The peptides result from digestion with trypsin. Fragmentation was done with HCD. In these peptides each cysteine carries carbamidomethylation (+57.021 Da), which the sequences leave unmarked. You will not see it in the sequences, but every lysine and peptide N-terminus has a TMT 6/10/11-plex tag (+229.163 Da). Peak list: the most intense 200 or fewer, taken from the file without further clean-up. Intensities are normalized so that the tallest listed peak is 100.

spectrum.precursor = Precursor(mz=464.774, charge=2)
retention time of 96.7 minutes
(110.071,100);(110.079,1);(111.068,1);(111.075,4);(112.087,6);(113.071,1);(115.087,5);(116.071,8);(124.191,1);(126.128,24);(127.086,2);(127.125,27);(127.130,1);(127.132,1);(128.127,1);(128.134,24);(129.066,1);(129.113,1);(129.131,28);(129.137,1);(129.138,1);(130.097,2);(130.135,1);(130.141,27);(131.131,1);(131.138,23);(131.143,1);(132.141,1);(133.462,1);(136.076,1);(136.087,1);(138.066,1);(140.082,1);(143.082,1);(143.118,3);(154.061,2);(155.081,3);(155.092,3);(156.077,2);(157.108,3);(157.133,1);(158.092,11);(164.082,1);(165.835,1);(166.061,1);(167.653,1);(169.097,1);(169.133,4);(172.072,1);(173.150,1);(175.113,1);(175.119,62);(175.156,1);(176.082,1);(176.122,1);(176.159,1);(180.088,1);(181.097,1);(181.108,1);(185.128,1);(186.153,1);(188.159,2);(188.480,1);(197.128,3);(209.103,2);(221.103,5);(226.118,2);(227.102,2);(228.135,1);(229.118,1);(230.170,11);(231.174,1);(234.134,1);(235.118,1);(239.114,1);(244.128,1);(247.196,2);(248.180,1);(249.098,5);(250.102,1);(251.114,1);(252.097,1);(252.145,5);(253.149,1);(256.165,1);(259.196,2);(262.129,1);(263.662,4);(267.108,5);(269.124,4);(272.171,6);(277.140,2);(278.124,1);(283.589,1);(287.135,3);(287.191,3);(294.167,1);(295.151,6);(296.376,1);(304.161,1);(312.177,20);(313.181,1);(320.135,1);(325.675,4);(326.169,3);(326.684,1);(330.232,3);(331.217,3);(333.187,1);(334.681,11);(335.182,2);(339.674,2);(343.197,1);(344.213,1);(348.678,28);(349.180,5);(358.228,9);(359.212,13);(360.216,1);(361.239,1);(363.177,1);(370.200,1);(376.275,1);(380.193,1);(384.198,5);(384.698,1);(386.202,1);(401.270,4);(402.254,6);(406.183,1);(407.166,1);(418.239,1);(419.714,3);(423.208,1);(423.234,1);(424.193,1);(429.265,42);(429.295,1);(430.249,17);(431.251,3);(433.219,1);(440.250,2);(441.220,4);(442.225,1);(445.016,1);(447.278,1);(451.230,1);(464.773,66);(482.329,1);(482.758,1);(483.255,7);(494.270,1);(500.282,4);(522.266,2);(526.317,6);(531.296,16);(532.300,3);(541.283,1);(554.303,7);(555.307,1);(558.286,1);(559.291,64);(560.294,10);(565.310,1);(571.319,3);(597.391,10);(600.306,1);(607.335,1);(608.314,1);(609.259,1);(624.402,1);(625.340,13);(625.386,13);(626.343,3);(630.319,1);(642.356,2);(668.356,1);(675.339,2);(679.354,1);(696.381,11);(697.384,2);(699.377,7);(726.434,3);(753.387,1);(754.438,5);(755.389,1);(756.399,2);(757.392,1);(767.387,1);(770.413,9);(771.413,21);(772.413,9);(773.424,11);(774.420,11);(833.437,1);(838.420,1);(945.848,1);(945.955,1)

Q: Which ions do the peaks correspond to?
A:
y1: 175.119
y2: 304.161
y4: 500.282
y5: 571.319
y6: 642.356
b1: 287.191
b2: 358.228
b3: 429.265
b4: 526.317
b5: 625.386
y1-H2O: 157.108
y1-NH3: 158.092
y2-NH3: 287.135
y3-NH3: 386.202
y4-NH3: 483.255
a1: 259.196
a2: 330.232
a3: 401.270
a5: 597.391
p++: 464.773
int(PVE): 326.169
immonium R-NH3: 112.087
immonium R: 129.113
whole tag: 230.170
tag reporter: 126.128
tag reporter: 127.125
tag reporter: 127.130
tag reporter: 127.132
tag reporter: 128.127
tag reporter: 128.134
tag reporter: 129.131
tag reporter: 129.137
tag reporter: 129.138
tag reporter: 130.135
tag reporter: 130.141
tag reporter: 131.131
tag reporter: 131.138
tag reporter: 131.143
tag reporter isotope: 132.141
y1 isotope: 176.122
whole tag isotope: 231.174

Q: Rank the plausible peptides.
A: GAAPVER
Reliability: 0.98
Runners-up: n/a
Apparently also in the isolation window: EAEHAALEHR/3 at m/z 464.58, with y2 312.177, b2 430.249, y3 441.220, y4 554.303, b3 559.291, y5 625.340, y6 696.381, b5 767.387, y7 833.437, b6 838.420